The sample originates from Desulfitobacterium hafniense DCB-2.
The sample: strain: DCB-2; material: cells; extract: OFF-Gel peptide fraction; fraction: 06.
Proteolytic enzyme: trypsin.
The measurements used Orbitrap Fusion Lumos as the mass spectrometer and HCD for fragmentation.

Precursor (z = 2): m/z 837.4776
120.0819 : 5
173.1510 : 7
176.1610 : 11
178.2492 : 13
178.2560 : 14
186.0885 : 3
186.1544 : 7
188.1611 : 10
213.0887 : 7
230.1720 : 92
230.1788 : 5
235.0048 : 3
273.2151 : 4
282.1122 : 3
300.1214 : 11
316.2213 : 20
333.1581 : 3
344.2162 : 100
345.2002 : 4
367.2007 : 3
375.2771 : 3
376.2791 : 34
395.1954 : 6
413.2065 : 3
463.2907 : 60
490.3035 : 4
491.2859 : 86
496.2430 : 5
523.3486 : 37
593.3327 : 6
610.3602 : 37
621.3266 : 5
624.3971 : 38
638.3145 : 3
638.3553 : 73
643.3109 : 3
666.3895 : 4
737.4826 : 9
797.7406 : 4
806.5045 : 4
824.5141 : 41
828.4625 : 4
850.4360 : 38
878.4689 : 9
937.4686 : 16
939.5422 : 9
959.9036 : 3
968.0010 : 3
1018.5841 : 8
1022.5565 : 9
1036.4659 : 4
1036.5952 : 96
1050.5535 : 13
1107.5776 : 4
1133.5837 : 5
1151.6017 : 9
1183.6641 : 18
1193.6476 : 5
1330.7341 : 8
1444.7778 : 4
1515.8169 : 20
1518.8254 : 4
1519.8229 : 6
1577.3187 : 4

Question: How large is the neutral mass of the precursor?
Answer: Neutral mass = 2 × (m/z − 1.00728) = 1672.941 Da.

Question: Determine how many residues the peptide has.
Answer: It has 10 residues.

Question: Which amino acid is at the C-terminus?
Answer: Lysine, i.e. K.

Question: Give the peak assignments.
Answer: y1+ +K(tmt) 376.2791, y2+ +F 523.3486, y3+ +T 624.3971, y4+ +L 737.4826, y5+ +S 824.5141, y6+ +D 939.5422, y7+ +P 1036.5952, y8+ +F 1183.6641, y9+ +F 1330.7341, b1+ +(tmt)-N 344.2162, b2+ +F 491.2859, b3+ +F 638.3553, b5+ +PD 850.4360, b6+ +S 937.4686, b7+ +L 1050.5535, b8+ +T 1151.6017, y5-H2O+ 806.5045, y7-H2O+ 1018.5841, b3-NH3+ 621.3266, b8-H2O+ 1133.5837, a1+ 316.2213, a2+ 463.2907, a3+ 610.3602, a7+ 1022.5565, precursor-H2O++ 828.4625, internal PD 213.0887, internal PDS-H2O 282.1122, internal PDS 300.1214, internal PDSL 413.2065, immonium F 120.0819, cleaved tag 230.1720

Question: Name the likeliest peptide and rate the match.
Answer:
1. (tmt)-NFFPDSLTFK(tmt) (near certain)

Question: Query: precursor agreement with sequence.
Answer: +10.5 ppm, based on a calculated m/z of 837.4688.